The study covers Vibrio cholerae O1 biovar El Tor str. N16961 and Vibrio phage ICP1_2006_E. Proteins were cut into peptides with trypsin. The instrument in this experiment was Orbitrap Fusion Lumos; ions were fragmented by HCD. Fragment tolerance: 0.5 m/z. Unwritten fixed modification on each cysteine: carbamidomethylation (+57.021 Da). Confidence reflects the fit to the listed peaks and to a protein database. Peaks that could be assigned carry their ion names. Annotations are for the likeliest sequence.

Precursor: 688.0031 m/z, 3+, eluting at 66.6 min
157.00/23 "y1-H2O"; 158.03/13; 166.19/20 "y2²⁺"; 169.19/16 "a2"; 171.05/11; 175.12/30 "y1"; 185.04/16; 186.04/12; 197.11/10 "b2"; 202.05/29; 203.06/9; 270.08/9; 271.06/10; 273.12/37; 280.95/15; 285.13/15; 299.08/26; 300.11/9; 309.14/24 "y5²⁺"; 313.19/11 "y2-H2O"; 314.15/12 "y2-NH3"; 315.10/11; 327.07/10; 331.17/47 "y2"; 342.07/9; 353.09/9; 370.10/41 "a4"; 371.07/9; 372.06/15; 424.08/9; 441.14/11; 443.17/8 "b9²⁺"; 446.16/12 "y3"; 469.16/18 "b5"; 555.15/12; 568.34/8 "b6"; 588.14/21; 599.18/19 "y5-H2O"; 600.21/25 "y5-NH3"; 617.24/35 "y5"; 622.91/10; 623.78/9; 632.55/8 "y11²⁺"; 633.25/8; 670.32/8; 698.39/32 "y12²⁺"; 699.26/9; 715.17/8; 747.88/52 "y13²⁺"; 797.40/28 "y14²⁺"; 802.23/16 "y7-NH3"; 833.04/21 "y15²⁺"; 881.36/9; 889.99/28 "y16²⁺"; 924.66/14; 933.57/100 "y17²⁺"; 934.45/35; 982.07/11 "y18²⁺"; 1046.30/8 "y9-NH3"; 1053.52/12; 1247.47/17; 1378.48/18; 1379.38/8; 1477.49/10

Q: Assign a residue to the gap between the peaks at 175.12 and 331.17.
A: Between the peaks lies a gap of 156.05, matching arginine (R), for which the residue mass is 156.10.

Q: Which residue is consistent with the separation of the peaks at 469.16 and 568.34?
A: That is a gap of 99.18, so it matches valine (V) (residue mass 99.07).

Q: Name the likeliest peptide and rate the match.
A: {"VPSNAVVMSNLMSDGNDRR": 0.99}

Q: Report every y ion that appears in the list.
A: y1, y2, y3, y5, y11, y12, y13, y14, y15, y16, y17 and y18.

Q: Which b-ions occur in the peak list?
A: b2, b5, b6 and b9.